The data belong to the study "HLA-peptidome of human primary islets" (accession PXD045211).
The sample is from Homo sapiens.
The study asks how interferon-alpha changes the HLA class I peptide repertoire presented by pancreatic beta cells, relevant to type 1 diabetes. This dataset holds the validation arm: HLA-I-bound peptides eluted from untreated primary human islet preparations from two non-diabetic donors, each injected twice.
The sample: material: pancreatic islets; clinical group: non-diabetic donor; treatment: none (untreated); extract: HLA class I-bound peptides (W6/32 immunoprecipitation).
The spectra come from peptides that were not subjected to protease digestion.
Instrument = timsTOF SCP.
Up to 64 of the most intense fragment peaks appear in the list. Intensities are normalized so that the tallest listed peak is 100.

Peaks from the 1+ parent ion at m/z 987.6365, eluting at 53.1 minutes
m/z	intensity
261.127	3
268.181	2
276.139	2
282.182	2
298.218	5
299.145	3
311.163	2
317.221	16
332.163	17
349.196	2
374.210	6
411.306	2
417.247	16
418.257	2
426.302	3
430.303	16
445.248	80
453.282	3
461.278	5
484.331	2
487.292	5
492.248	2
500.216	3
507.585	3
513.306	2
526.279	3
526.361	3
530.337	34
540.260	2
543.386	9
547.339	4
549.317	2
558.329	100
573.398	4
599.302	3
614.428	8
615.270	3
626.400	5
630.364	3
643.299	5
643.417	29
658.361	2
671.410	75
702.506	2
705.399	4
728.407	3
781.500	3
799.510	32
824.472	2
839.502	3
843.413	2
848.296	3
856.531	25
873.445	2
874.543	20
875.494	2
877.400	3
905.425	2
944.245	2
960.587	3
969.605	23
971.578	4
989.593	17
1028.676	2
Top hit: LPYALIKGI
Confidence: high, 99%
Modifications: none; Calculated mass: 986.6165 Da; Error: +12.9 ppm; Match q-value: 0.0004; Protein match: Cystic fibrosis transmembrane conductance regulator (CFTR, P13569); Protein positions: 323-331
What each peak is: 558.329 b5; 445.248 b4; 671.410 b6; 530.337 a5; 799.510 b7; 643.417 a6; 856.531 b8; 969.605 p-H2O; 874.543 y8; 332.163 int(PYA); 417.247 a4; 430.303 y4; 317.221 y3; 543.386 y5; 614.428 y6; 374.210 b3; 461.278 int(YALI); 298.218 int(ALI); 261.127 int(PY); 526.361 y5-NH3; 426.302 int(ALIK); 781.500 b7-H2O; 839.502 b8-NH3; 418.257 a4 isotope